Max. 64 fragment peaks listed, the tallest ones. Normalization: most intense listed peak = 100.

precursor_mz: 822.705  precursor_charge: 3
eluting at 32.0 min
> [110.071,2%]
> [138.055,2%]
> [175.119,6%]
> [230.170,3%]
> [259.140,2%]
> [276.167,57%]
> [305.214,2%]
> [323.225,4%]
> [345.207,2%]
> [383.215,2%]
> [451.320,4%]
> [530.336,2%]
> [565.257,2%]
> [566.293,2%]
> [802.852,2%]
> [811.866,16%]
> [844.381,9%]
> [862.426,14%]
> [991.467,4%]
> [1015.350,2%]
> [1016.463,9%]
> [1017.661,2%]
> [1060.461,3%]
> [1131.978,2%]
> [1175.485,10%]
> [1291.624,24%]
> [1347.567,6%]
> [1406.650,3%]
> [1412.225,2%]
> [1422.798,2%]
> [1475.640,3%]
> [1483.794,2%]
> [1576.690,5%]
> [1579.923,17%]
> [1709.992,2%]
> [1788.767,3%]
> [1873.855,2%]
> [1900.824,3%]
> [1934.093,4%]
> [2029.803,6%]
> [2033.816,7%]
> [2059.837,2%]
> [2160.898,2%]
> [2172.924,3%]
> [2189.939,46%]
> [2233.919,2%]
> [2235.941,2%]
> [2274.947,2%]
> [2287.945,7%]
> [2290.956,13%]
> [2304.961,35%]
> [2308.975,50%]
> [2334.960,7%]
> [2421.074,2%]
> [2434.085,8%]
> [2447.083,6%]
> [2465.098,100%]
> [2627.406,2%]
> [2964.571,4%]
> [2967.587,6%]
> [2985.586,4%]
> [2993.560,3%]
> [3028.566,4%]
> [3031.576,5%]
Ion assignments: y1 +R at 175.12 | y2 +T at 276.17 | y5 +SSD at 565.26 | y8 +PSI at 862.43 | y9 +E at 991.47 | y12 +SGR at 1291.62 | y13 +D at 1406.65 | y15++ +SE at 811.87 | y17 +YD at 1900.82 | b2 +(+304.21)-TC(+57.02) at 566.29 | b4 +YD at 844.38 | b6 +SE at 1060.46 | b7 +D at 1175.49 | b10 +SGR at 1475.64 | b13 +EPS at 1788.77 | y2-NH3 at 259.14 | b17-H2O at 2172.92 | b18-NH3 at 2274.95 | intact tag at 305.21
Best candidate: (+304.21)-TC(+57.02)YDSEDSGREPSISSDTR
Chance of being right: 99%
Explained intensity: 30%; Cleavages seen: 10 of 18; Observed mass: 2465.093 Da

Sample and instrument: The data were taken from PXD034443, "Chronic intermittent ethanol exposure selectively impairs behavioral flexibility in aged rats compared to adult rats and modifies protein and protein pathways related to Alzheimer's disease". Derived from Rattus norvegicus. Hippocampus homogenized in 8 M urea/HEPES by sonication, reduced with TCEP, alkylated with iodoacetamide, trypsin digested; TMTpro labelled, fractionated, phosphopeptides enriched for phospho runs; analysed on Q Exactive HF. The sample: material: hippocampus; time: aged (70 weeks old at start); tmt mix: ethanol gavage and water gavage rats; fraction: 3. The enzyme used for digestion was trypsin. The peptides were measured on Q Exactive HF.